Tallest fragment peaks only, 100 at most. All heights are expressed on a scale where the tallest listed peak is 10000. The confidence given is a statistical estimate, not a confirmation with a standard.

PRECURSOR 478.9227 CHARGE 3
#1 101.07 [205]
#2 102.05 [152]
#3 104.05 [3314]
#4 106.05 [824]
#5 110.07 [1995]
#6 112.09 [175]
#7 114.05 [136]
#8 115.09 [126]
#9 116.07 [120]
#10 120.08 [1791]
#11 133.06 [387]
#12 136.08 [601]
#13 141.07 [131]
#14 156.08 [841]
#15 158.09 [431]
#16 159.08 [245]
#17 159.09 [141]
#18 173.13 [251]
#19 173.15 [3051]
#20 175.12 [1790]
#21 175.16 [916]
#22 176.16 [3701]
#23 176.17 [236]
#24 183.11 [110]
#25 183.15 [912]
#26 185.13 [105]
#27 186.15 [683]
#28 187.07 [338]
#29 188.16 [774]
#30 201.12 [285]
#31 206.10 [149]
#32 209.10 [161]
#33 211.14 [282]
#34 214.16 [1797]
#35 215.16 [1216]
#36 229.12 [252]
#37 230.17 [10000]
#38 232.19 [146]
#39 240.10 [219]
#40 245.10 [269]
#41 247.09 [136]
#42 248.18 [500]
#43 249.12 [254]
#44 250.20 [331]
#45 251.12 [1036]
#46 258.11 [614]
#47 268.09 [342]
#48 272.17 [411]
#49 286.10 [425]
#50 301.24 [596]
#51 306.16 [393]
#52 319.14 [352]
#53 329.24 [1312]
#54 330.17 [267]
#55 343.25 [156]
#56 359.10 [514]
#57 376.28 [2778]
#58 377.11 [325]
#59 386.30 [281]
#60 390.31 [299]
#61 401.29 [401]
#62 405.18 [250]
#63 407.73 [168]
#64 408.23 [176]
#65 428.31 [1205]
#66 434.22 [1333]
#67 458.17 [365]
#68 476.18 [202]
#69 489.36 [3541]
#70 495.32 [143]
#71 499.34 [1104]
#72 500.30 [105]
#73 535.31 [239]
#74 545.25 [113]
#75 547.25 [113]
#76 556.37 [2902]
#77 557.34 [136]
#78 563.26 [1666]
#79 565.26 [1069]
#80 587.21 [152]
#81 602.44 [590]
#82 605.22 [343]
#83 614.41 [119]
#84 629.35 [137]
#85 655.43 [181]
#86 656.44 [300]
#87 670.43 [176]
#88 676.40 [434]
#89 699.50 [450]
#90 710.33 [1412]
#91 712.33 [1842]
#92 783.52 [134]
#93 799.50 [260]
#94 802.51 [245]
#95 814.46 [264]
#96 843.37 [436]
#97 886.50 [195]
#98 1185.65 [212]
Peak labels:
y1 +K[TMT6plex] 376.28
y2 +L 489.36
y3 +I 602.44
y4 +P 699.50
b3 +DC[Carbamidomethyl]T 377.11
b4 +V 476.18
b5 +E 605.22
b3-H2O 359.10
b4-H2O 458.17
b5-H2O 587.21
imm E 102.05
imm M 104.05
cleaved tag 230.17
Sequence: DC[Carbamidomethyl]TVEMPILK[TMT6plex]
Posterior probability: 99%
Runners-up: none close
Molecular formula: C59[13C]4H108N13[15N]O19S2; Theoretical neutral mass: 1433.7461 Da; Intensity explained: 31%; Backbone bonds with an ion: 7 of 9; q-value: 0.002; Stretches of unproven order: D1-T3

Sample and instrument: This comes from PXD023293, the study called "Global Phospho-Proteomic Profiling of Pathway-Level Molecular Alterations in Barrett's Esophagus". In terms of species, the sample is from Homo sapiens. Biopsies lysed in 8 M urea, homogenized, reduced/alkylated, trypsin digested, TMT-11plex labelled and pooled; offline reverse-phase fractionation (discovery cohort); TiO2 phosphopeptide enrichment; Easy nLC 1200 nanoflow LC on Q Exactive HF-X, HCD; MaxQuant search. Experimental condition: material: esophageal biopsy; multiplexed: Barrett's esophagus, paired adjacent normal and non-Barrett's control biopsies. The protease here was trypsin. Instrument for these spectra: Q Exactive HF-X. The peak lists were processed by MaxQuant, which moves fragments of known charge to their 1+ m/z.